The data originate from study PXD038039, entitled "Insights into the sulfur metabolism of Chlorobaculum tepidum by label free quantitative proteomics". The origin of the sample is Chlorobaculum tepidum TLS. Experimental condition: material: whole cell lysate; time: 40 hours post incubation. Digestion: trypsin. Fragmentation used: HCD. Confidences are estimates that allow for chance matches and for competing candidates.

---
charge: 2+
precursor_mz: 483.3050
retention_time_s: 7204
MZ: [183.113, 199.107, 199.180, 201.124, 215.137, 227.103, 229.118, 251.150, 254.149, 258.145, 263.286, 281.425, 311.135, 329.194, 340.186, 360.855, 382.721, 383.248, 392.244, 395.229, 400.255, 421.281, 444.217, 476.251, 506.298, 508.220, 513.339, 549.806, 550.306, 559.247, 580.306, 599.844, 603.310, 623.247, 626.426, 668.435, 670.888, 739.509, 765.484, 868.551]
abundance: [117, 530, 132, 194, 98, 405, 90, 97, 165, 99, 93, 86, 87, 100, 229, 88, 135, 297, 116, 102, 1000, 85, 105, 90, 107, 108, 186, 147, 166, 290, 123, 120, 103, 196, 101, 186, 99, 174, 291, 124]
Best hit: PELLLPGVK (99%)
Formula: C46H80N10O12; Theoretical neutral mass: 964.5957 Da; Precursor mass error: -0.3 ppm; Matched intensity: 41%; Bond coverage: 5 of 8; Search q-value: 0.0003; Specificity: one end was not made by the enzyme
Explained peaks: [(199.107, "a2"), (227.103, "b2"), (254.149, "internal PGV"), (340.186, "b3"), (400.255, "y4"), (513.339, "y5"), (626.426, "y6"), (739.509, "y7"), (868.551, "y8")]